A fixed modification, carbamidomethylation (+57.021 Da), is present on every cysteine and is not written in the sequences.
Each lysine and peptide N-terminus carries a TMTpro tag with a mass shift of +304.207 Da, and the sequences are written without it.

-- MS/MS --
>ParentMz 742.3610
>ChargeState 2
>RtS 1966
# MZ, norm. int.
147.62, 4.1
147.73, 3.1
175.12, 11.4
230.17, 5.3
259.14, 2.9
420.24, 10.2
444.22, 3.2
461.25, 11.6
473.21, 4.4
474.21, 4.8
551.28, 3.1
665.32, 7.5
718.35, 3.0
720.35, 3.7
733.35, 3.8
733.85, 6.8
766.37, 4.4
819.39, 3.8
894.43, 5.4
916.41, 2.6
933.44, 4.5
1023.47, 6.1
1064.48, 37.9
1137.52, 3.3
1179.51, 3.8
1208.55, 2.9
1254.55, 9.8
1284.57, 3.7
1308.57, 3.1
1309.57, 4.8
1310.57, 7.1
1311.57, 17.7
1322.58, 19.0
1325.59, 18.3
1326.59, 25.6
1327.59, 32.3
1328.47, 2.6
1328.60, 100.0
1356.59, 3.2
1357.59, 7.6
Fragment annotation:
m/z 1064.48: y9
m/z 461.25: y4
m/z 175.12: y1
m/z 420.24: b1
m/z 665.32: b3
m/z 733.85: p-NH3²⁺
m/z 1023.47: b6
m/z 894.43: b5
m/z 933.44: y8
m/z 766.37: b4
m/z 819.39: y7
m/z 733.35: p-H2O²⁺
m/z 1137.52: b7
m/z 444.22: y4-NH3
m/z 551.28: b2
m/z 718.35: y6
m/z 259.14: y2-NH3
m/z 1208.55: b8
m/z 916.41: y8-NH3
Peptide call: DMNTQENATR (0.99)
Modifications: only the fixed ones
Calculated monoisotopic mass: 1482.7057 Da
Error: +1.1 ppm
Intensity explained: 32%
Backbone bonds with an ion: 9 of 9
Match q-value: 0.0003
Protein match: ATP-binding cassette sub-family B member 6 (Abcb6, Q9DC29)
Measured neutral mass: 1482.707 Da

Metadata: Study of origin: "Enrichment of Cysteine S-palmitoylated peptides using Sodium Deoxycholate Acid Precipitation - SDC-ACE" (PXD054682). Species listed for the study: Acyrthosiphon pisum and Mus musculus. Enzyme: trypsin. MS2 fragmentation method: HCD.